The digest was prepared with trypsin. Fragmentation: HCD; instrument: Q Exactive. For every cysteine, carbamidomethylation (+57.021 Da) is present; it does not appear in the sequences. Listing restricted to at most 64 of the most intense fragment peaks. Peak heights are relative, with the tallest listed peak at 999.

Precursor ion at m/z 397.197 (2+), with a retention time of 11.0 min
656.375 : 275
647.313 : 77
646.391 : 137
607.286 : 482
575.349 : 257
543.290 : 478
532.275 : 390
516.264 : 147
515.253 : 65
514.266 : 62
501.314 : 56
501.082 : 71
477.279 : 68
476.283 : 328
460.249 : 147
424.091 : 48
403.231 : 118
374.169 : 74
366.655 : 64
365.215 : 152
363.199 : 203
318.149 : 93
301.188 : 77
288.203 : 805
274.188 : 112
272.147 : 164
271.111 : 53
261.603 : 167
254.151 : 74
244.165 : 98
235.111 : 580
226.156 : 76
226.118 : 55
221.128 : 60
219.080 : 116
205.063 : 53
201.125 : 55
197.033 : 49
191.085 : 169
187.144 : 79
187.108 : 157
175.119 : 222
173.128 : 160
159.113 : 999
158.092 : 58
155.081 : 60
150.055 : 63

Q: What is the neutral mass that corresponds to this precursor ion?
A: Neutral mass: 792.379 Da; formula: (m/z − 1.00728) × 2.

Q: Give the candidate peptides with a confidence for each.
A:
1) SVM(ox)GDIR (confidence 99%)

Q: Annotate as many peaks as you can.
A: 175.119: y1, 288.203: y2, 403.231: y3, 460.249: y4, 607.286: y5, 187.108: b2, 158.092: y1-NH3, 543.290: y5-CH4SO, 159.113: a2